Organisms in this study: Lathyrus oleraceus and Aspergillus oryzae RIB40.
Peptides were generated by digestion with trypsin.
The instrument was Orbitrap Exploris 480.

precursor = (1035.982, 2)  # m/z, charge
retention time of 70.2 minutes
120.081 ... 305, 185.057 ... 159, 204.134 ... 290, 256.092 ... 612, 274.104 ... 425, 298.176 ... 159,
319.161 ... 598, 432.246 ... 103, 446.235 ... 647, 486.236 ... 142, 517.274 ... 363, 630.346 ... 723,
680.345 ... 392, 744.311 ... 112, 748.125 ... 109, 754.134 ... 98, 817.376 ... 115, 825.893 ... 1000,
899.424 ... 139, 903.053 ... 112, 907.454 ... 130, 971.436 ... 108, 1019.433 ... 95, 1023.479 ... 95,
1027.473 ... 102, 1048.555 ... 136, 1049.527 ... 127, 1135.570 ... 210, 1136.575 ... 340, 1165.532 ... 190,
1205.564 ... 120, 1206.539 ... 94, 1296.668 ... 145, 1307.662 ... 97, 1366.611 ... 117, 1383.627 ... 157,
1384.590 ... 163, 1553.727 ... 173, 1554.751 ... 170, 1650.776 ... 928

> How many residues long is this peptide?
The peptide has 18 residues.

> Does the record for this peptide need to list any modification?
Yes - dioxidation on W8.

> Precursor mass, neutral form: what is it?
In daltons, 2069.949, from (m/z − 1.00728) × 2.

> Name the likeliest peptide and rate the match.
{"DSAFPGLW(diox)EENIYAPSSR": 0.90}

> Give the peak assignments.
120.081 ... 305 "immonium F", 185.057 ... 159 "b2-H2O", 204.134 ... 290 "?", 256.092 ... 612 "b3-H2O", 274.104 ... 425 "b3", 298.176 ... 159 "?",
319.161 ... 598 "?", 432.246 ... 103 "?", 446.235 ... 647 "y4", 486.236 ... 142 "int PGLW(diox)", 517.274 ... 363 "y5", 630.346 ... 723 "?",
680.345 ... 392 "y6", 744.311 ... 112 "?", 748.125 ... 109 "?", 754.134 ... 98 "?", 817.376 ... 115 "y14-NH3^2+", 825.893 ... 1000 "y14^2+",
899.424 ... 139 "y15^2+", 903.053 ... 112 "?", 907.454 ... 130 "y8", 971.436 ... 108 "?", 1019.433 ... 95 "?", 1023.479 ... 95 "?",
1027.473 ... 102 "prec-NH3^2+", 1048.555 ... 136 "?", 1049.527 ... 127 "?", 1135.570 ... 210 "?", 1136.575 ... 340 "?", 1165.532 ... 190 "y10",
1205.564 ... 120 "?", 1206.539 ... 94 "?", 1296.668 ... 145 "?", 1307.662 ... 97 "?", 1366.611 ... 117 "y11-NH3", 1383.627 ... 157 "y11",
1384.590 ... 163 "?", 1553.727 ... 173 "y13", 1554.751 ... 170 "?", 1650.776 ... 928 "y14"

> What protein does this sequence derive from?
DNA, SC009 (AO090009000471, Q2UU40, Aspergillus oryzae), residues 36 to 53.

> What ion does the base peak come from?
You are looking at y14^2+ at m/z 825.893, which corresponds to the last 14 residues (PGLWEENIYAPSSR), charge 2+.

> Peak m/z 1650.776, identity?
The signal at m/z 1650.776 corresponds to y14, namely the last 14 residues (PGLWEENIYAPSSR), charge 1+.

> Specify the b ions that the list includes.
b3.